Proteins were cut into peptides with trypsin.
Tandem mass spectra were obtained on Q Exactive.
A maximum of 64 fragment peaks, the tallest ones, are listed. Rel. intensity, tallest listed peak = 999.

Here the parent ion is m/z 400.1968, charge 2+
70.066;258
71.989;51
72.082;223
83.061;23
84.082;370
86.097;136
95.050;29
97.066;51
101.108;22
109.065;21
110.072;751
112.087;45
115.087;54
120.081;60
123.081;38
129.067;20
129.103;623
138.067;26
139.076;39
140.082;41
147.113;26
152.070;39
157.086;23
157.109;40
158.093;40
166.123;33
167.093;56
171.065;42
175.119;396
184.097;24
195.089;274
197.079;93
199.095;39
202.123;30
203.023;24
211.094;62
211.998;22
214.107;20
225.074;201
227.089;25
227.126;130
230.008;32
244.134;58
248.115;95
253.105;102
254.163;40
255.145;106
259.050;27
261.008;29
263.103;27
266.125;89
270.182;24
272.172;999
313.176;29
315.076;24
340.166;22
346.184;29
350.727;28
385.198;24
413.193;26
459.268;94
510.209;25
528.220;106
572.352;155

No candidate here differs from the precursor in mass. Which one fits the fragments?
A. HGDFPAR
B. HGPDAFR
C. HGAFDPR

Choice C, HGAFDPR. The b and y ions that match come to 2 for A, 2 for B and 6 for C.

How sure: confident, 98%
Peak annotations: 175.119 y1, 272.172 y2, 195.089 b2, 266.125 b3, 413.193 b4, 528.220 b5, 157.109 y1-H2O, 158.093 y1-NH3, 254.163 y2-H2O, 255.145 y2-NH3, 248.115 b3-H2O, 510.209 b5-H2O, 167.093 a2, 385.198 a4, 129.067 internal-GA, 263.103 internal-FD, 70.066 imm P, 110.072 imm H, 112.087 imm R-NH3, 120.081 imm F